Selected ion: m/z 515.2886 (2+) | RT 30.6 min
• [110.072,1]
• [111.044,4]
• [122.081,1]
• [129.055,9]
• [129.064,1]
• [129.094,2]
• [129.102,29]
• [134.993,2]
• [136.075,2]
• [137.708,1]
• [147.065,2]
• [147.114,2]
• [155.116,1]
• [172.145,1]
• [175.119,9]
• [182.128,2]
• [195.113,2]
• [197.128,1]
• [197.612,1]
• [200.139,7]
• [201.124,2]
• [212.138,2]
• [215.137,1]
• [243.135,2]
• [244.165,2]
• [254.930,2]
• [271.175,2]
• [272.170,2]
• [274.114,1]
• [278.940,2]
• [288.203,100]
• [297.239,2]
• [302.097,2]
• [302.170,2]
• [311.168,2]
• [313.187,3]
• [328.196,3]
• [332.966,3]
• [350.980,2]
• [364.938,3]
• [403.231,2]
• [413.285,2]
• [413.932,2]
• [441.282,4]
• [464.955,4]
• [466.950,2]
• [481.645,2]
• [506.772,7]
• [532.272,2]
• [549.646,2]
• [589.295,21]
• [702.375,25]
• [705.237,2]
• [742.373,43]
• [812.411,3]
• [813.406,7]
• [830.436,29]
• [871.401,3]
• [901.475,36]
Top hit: KAQLGEDIR [99%]
Elemental formula: C43H76N14O15; Calculated mass: 1028.5615 Da; Error: +1.2 ppm; Matched intensity: 74%; Bonds covered: 8 of 8; Protein's organism: Homo sapiens; Residues whose order the peaks leave open: none
What each peak is: 288.203 y2 | 742.373 b7 | 901.475 y8 | 830.436 y7 | 702.375 y6 | 589.295 y5 | 175.119 y1 | 813.406 y7-NH3 | 200.139 b2 | 506.772 precursor-NH3^2 | 441.282 b4 | 328.196 b3 | 313.187 int(AQL) | 182.128 b2-H2O | 403.231 y3 | 302.097 int(GED) | 413.285 a4 | 212.138 b4-H2O^2 | 271.175 y2-NH3 | 532.272 y4 | 311.168 b3-NH3 | 172.145 a2

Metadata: Sample organism: Homo sapiens. Fragmentation was carried out by HCD.